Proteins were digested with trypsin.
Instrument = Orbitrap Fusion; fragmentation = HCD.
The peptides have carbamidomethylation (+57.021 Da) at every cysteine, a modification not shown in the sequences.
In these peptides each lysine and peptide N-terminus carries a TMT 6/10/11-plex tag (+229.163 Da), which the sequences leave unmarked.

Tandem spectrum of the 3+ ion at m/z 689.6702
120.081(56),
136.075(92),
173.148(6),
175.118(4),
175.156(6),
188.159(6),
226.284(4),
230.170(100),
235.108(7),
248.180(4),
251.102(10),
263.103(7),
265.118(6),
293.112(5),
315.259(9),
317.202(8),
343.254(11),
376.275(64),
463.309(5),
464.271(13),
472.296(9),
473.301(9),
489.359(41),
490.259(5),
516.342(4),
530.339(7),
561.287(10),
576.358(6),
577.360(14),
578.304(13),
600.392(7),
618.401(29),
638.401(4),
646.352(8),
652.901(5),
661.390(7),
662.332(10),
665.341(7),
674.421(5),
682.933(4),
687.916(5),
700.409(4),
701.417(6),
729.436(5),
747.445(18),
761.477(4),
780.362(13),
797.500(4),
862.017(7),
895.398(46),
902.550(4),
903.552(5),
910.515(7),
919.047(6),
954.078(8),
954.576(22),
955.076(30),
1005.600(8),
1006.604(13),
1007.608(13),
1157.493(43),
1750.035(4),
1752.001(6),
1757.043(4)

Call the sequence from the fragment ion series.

Since the precursor at m/z 689.6702 has charge 3+, its neutral mass is 2065.989 Da.

y series, reading in from the C-terminus, initial value water plus a proton (19.018):
y1 376.275: +357.257 = K(+229.16)
y2 489.359: +113.084 = L/I
y3 618.401: +129.042 = E
y4 747.445: +129.044 = E
y5 910.515: +163.070 = Y
What is left from the last y ion to MH+: 1156.48 = an unassigned stretch

b-ion ladder, read starting at the N-terminus, from a single proton (1.007):
b1 317.202: +316.195 = S with the terminal +229.16
b2 464.271: +147.069 = F
b4 665.341: +201.070 = a gap consistent with N + S
b6 895.398: +230.057 = perhaps D + D
b8 1157.493: +262.095 = a gap consistent with D + F, or M + M

Putting the steps together: SF{201.070}{230.057}{262.095}YEELK. This is not a full sequence. Each L may be isoleucine.

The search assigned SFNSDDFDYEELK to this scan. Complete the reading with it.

201.070: NS, 201.075 by calculation
230.057: DD, 230.054 by calculation
262.095: FD, 262.095 by calculation
Peptide mass: 2065.989 Da (calculated).

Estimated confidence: firm
Annotated peaks: 120.08 [immonium F], 136.08 [immonium Y], 230.17 [cleaved tag], 235.11 [DF-CO internal], 263.10 [DF internal], 265.12 [YE-CO internal], 293.11 [YE internal], 317.20 [b(1)], 376.28 [y(1)], 464.27 [b(2)], 489.36 [y(2)], 561.29 [b(3)-NH3], 600.39 [y(3)-H2O], 618.40 [y(3)], 665.34 [b(4)], 729.44 [y(4)-H2O], 747.45 [y(4)], 895.40 [b(6)], 910.52 [y(5)], 1157.49 [b(8)]